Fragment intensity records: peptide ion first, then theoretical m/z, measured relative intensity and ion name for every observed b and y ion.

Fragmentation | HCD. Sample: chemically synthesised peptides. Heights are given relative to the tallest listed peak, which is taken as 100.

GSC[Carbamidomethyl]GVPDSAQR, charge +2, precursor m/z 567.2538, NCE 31
145.061/0.4(b2) 175.119/3.7(y1) 303.178/0.5(y2) 305.091/2.3(b3) 337.167/2.8(y6^2+) 362.113/7.2(b4) 374.215/0.5(y3) 461.181/4.6(b5) 461.247/15.4(y4) 495.227/0.5(y9^2+)
576.274/1.9(y5) 673.326/100.0(y6) 772.395/3.4(y7) 829.416/10.9(y8) 989.447/0.8(y9)

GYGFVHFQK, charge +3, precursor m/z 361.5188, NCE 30
147.113/44.4(y1) 221.092/16.4(b2) 275.171/26.4(y2) 278.114/1.1(b3) 280.153/40.3(y4^2+) 329.687/35.0(y5^2+) 403.221/17.4(y6^2+) 422.240/76.9(y3) 431.732/53.1(y7^2+) 513.264/5.5(y8^2+)
524.250/9.6(b5) 559.299/100.0(y4) 658.367/54.4(y5) 862.457/1.7(y7)

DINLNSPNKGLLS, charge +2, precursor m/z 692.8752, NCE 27
106.050/10.3(y1) 219.134/84.7(y2) 229.118/25.4(b2) 343.161/81.0(b3) 456.245/19.3(b4) 517.334/5.5(y5) 527.270/16.9(b10^2+) 583.812/25.0(b11^2+) 640.354/8.0(b12^2+) 657.320/11.6(b6)
728.430/39.5(y7) 815.462/29.8(y8) 929.505/54.7(y9) 1042.589/12.8(y10) 1053.532/41.6(b10) 1156.632/12.0(y11) 1166.616/100.0(b11)

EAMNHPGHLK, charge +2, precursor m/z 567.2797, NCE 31
147.113/35.4(y1) 201.087/24.7(b2) 260.197/20.6(y2) 437.685/21.1(b8^2+) 551.330/100.0(y5) 583.229/22.0(b5) 688.389/21.0(y6) 802.432/24.1(y7)

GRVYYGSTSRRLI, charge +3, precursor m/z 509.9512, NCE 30
132.102/9.0(y1) 214.130/15.4(b2) 245.186/6.3(y2) 313.198/5.5(b3) 320.166/3.1(b5^2+) 322.714/3.1(y5^2+) 348.677/5.7(b6^2+) 392.193/4.7(b7^2+) 401.287/6.1(y3) 445.264/14.7(y8^2+)
476.262/27.0(b4) 526.796/38.5(y9^2+) 564.283/5.5(b10^2+) 608.328/66.2(y10^2+) 639.325/10.1(b5) 657.862/100.0(y11^2+) 696.346/27.4(b6) 783.378/9.4(b7)

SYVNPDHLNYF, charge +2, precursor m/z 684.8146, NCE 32
166.086/100.0(y1) 251.103/86.0(b2) 329.150/12.5(y2) 693.336/11.8(y5) 905.415/25.8(y7) 926.437/18.4(b8) 1019.458/20.1(y8) 1040.480/22.5(b9) 1118.526/13.8(y9)

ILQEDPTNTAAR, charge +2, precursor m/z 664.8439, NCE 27
175.119/4.5(y1) 227.175/28.5(b2) 246.156/5.2(y2) 317.193/7.0(y3) 355.234/24.9(b3) 365.696/14.5(y7^2+) 418.241/8.3(y4) 423.209/4.2(y8^2+) 484.277/8.5(b4) 487.731/0.3(y9^2+)
532.284/6.5(y5) 551.760/33.7(y10^2+) 599.304/15.3(b5) 608.302/15.0(y11^2+) 633.331/5.0(y6) 696.356/0.3(b6) 730.384/100.0(y7) 797.404/0.4(b7) 845.411/40.6(y8) 911.447/0.7(b8)
974.454/53.2(y9) 1012.495/0.5(b9) 1083.532/0.4(b10) 1102.512/33.8(y10) 1154.569/0.2(b11) 1215.596/2.7(y11)

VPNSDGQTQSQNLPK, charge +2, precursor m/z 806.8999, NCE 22
197.128/4.8(b2) 244.166/46.1(y2) 311.171/4.4(b3) 357.250/5.2(y3) 398.203/5.4(b4) 471.293/6.3(y4) 513.230/17.9(b5) 570.252/1.3(b6) 599.351/3.3(y5) 686.383/11.9(y6)
698.310/8.6(b7) 708.839/18.4(y13^2+) 757.366/100.0(y14^2+) 799.358/4.0(b8) 814.442/7.1(y7) 915.489/13.3(y8) 927.417/6.9(b9) 1043.548/1.8(y9) 1100.569/18.5(y10) 1142.507/3.7(b11)
1215.596/5.8(y11) 1256.550/3.4(b12) 1302.628/8.2(y12) 1369.634/26.9(b13) 1416.671/7.5(y13)

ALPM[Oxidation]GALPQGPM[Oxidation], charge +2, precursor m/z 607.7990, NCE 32
166.053/26.8(y1) 185.128/5.2(b2) 263.106/100.0(y2) 320.127/91.5(y3) 448.186/6.1(y4) 486.238/59.8(b5) 545.239/81.2(y5) 557.275/23.3(b6) 658.323/17.5(y6) 670.359/15.3(b7)

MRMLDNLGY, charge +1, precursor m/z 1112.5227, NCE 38
182.081/2.0(y1) 239.103/1.9(y2) 288.149/28.2(b2) 352.187/1.5(y3) 419.189/10.9(b3) 532.273/9.1(b4) 647.300/100.0(b5) 761.343/13.0(b6) 874.427/2.0(b7) 931.449/3.6(b8)
981.482/2.1(y8)

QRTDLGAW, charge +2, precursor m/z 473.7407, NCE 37
205.097/100.0(y1) 276.134/16.0(y2) 285.167/9.1(b2) 307.666/0.9(b5^2+) 333.156/0.4(y3) 336.177/1.0(b6^2+) 371.696/0.2(b7^2+) 386.215/3.4(b3) 501.242/68.8(b4) 561.267/0.5(y5)
614.326/12.3(b5) 671.347/64.6(b6) 742.384/34.8(b7) 818.416/0.8(y7)